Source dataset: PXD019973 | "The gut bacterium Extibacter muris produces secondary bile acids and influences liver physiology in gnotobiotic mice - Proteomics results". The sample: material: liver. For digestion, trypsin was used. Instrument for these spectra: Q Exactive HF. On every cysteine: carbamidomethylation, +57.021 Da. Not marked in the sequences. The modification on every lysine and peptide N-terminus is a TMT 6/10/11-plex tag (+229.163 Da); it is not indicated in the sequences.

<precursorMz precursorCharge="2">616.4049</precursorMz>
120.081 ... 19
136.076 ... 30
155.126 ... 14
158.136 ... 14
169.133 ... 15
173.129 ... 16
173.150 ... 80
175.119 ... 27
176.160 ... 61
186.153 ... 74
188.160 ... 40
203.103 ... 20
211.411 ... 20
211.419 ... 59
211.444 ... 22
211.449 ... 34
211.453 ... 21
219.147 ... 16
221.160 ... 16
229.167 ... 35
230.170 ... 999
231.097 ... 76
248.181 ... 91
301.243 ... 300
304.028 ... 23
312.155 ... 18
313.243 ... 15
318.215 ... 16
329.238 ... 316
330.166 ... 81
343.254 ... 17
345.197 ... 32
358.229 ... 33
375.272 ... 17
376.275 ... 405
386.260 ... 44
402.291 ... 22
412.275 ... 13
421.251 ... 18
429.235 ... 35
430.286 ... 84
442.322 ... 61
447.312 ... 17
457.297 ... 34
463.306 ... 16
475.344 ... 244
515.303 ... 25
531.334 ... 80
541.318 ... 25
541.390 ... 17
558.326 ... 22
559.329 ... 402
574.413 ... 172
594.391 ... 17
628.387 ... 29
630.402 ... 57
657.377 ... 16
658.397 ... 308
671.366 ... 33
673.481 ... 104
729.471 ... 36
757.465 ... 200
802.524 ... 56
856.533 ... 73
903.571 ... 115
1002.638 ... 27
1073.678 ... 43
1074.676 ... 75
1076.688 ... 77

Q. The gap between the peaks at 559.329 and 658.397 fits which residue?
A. Measured gap 99.068 versus residue mass 99.068: a match to valine (V).

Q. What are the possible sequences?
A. VTEVVVK 99%

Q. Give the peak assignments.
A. 230.170 whole tag, 376.275 y1, 559.329 b3, 329.238 b1, 658.397 b4, 301.243 a1, 475.344 y2, 757.465 b5, 574.413 y3, 903.571 y6, 673.481 y4, 430.286 b2, 330.166 int(TEV), 531.334 a3, 231.097 int(TE), 856.533 b6, 630.402 a4, 802.524 y5, 729.471 a5, 429.235 int(TEVV), 541.318 b3-18, 402.291 a2, 203.103 int(TE-28), 312.155 int(TEV-18), 412.275 b2-18

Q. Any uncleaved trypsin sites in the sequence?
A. It has none.